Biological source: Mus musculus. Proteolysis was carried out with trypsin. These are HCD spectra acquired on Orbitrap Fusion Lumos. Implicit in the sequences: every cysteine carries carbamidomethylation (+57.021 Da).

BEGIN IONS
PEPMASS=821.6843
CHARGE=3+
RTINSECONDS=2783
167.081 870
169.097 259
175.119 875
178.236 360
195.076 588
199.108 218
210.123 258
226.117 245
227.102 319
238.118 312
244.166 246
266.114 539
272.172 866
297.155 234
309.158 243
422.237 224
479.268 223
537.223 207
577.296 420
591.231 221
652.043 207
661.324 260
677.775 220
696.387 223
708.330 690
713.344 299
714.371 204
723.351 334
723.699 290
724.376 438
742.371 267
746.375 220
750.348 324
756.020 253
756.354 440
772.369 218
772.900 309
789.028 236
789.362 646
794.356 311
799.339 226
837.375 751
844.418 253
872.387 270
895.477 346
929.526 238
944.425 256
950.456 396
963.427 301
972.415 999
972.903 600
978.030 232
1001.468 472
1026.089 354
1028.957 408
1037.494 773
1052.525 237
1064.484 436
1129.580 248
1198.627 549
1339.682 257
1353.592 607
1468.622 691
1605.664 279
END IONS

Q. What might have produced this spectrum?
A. AS(ph)PALGSGHHDGSGDSLEMSSLDR (confidence 99%)

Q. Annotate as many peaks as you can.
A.
y1 175.119
b3-H3PO4 238.118
b4-H3PO4 309.158
b5-H3PO4 422.237
b6-H3PO4 479.268
y5 577.296
y6 708.330
precursor-H3PO4^3 789.028
precursor-H3PO4^3 13C 789.362
y7 837.375
y8 950.456
y19^2 972.415
y20^2 1028.957
y9 1037.494
y21^2 1064.484
y13 1353.592
y14 1468.622
y15 1605.664

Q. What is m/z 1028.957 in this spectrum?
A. The peak at m/z 1028.957 is the ion y20^2, which here means the last 20 residues (LGSGHHDGSGDSLEMSSLDR), charge 2+.